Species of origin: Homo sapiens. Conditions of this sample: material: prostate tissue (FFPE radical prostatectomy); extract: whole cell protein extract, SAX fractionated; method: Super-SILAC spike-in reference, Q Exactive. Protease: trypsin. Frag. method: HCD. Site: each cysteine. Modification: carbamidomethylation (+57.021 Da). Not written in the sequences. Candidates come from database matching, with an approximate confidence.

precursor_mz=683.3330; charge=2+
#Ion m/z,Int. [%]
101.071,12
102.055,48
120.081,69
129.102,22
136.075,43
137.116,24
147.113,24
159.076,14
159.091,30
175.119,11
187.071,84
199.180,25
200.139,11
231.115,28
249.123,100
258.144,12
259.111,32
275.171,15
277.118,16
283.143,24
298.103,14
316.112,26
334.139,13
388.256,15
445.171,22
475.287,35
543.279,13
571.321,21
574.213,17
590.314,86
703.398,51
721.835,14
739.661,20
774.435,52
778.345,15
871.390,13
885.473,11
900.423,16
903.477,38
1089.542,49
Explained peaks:
  147.11 y1 +K
  275.17 y2 +Q
  388.26 y3 +L
  475.29 y4 +S
  590.31 y5 +N(deam)
  703.40 y6 +L
  774.44 y7 +A
  903.48 y8 +E
  1089.54 y10 +GE
  277.12 b2 +EF
  334.14 b3 +G
  129.10 y1-H2O
  258.14 y2-NH3
  885.47 y8-H2O
  259.11 b2-H2O
  445.17 b4-H2O
  574.21 b5-H2O
  102.06 a1
  249.12 a2
  159.08 int(GE-CO)
  187.07 int(GE)
  298.10 int(GEE-H2O)
  316.11 int(GEE)
  101.07 imm Q
  120.08 imm F
Best match: EFGEEALN(deam)SLQK (prob. 99%)
Calculated mass: 1364.6460 Da; Protein match: ADP-ribose pyrophosphatase, mitochondrial (NUDT9, Q9BW91); Organism: Homo sapiens; Measured neutral mass: 1364.651 Da; Stretches of unproven order: E1-F2